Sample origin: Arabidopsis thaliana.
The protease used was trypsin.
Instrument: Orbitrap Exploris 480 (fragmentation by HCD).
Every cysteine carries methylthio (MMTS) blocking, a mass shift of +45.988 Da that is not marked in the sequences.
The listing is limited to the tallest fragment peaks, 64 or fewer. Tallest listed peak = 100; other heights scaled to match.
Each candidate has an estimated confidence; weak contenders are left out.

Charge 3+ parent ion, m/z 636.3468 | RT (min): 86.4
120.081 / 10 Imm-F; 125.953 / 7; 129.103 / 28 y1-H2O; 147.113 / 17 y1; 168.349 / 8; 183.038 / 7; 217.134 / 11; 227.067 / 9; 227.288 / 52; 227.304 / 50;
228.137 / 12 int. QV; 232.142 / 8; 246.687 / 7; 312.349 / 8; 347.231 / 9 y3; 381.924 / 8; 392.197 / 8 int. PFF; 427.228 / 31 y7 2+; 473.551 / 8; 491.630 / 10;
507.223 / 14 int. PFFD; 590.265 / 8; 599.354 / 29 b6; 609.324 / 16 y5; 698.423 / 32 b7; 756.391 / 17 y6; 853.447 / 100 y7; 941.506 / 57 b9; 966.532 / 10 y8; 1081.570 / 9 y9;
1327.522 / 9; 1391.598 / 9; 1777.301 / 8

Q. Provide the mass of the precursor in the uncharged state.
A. Result 1906.019 Da; calc: (m/z − 1.00728) × 3.

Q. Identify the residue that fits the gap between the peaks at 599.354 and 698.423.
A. It works out to 99.069, which fits valine (V) (residue mass 99.068).

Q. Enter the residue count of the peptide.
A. The peptide is 17 residues long.

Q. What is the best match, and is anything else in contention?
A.
  KLGTAQVQDLPFFDTVK [high, 99%]

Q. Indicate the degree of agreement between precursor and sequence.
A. Calculated m/z: 636.3473; error: -0.8 ppm.

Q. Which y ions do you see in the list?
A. y1, y3, y5, y6, y7, y8 and y9.